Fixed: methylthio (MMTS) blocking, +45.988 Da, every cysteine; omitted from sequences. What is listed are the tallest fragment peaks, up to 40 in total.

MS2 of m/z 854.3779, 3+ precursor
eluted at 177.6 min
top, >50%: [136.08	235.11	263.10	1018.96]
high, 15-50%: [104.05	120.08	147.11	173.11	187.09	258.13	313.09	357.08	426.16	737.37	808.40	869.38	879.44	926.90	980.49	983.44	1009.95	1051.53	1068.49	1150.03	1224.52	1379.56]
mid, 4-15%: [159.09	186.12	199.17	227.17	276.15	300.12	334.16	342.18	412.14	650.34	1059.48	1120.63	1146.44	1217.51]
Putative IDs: {"LCYVALDFEQEMATAASSSSLEK and a sodium ion in place of a proton (+21.982 Da), position not fixed by the fragments": "fairly confident"}
Neutral mass: 2560.112 Da
Peak annotations:
y1: 147.11
y6: 650.34
y7: 737.37
y8: 808.40
y9: 879.44
y10: 980.49
y11: 1051.53
y16^2+: 869.38
y17^2+: 926.90
y18^2+: 983.44
y19^2+: 1018.96
y20^2+: 1068.49
y21^2+: 1150.03
y22^2+: 1224.52
b3: 426.16
b11: 1379.56
y19-H2O^2+: 1009.95
y20-H2O^2+: 1059.48
internal CYV: 412.14
imm. M: 104.05
imm. F: 120.08
imm. Y: 136.08

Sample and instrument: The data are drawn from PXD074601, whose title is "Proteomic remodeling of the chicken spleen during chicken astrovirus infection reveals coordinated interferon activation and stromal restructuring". Sample from Gallus gallus. Sample conditions: strain: specific-pathogen-free White Leghorn; material: spleen; time: 4 days post-infection. Enzyme: trypsin. The spectra were recorded on Q Exactive.